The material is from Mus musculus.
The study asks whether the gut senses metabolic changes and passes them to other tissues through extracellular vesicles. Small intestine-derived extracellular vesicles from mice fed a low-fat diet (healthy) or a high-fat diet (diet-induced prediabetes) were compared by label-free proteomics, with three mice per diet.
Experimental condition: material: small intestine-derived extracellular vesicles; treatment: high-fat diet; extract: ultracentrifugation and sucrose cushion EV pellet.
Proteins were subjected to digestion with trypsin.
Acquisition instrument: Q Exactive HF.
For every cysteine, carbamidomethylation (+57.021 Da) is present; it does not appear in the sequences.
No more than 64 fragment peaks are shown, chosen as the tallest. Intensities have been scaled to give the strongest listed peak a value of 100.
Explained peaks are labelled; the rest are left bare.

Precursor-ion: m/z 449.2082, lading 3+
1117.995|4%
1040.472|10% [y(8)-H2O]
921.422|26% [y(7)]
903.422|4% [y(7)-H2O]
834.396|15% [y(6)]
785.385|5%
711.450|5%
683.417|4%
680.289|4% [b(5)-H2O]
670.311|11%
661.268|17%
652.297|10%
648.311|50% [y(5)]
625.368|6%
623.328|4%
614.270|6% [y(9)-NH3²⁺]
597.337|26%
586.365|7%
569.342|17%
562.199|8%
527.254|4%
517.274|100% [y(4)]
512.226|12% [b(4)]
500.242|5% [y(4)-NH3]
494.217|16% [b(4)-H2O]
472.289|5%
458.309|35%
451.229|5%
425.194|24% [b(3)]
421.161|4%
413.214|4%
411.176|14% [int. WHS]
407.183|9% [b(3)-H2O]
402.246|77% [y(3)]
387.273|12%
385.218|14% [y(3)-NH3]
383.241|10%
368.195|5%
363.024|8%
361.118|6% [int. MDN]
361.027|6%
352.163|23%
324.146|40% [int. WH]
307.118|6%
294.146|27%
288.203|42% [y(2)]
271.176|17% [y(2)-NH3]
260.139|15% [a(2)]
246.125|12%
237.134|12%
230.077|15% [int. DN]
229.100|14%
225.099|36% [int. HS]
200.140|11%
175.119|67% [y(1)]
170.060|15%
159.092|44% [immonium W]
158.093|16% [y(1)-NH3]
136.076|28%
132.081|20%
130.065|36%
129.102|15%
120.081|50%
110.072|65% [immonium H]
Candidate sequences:
  TWHSWMDNIR (almost certain)
Calculated monoisotopic mass: 1344.6033 Da
Intensity explained: 60%
Cleavages seen: 7 of 9
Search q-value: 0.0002
Source protein: Valine--tRNA ligase (Vars1, Q9Z1Q9)
Protein positions: 707-716
Species: Mus musculus
Precursor neutral mass: 1344.603 Da